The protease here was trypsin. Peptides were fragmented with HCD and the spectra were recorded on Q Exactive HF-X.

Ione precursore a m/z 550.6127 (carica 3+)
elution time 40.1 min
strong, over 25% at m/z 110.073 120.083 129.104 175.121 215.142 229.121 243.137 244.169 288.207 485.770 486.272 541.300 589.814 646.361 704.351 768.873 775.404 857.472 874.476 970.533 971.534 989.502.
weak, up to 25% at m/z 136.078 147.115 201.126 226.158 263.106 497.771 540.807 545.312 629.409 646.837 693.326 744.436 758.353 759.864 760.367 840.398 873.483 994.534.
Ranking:
  IEDNPSHPNWLATR: 0.99
Molecular formula: C72H108N22O23
Share of listed intensity explained: 32%
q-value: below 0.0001
From protein: Transcriptional regulatory protein WalR (KII88_08455, A0AB35G179)
Protein positions: 210-223
Organism: Leuconostoc gelidum
Measured neutral mass: 1648.816 Da
Residues the ladder does not order: P5-S6, P8-T13
Interpreted peaks: {"y(7)+": 857.472, "a(2)+": 215.142, "y(10)++": 589.814, "y(1)+": 175.121, "y(12)++": 704.351, "y(13)++": 768.873, "immonium H": 110.073, "b(2)+": 243.137, "y(13)-NH3++": 760.367, "y(8)++": 497.771, "y(11)++": 646.837, "y(8)+": 994.534, "y(13)-H2O++": 759.864}
Probable second peptide in the scan: KPEDVLEIR (2+, m/z 549.82): b(2)+ 226.158, y(2)+ 288.207, y(5)+ 629.409, y(6)+ 744.436, y(7)+ 873.483, y(8)+ 970.533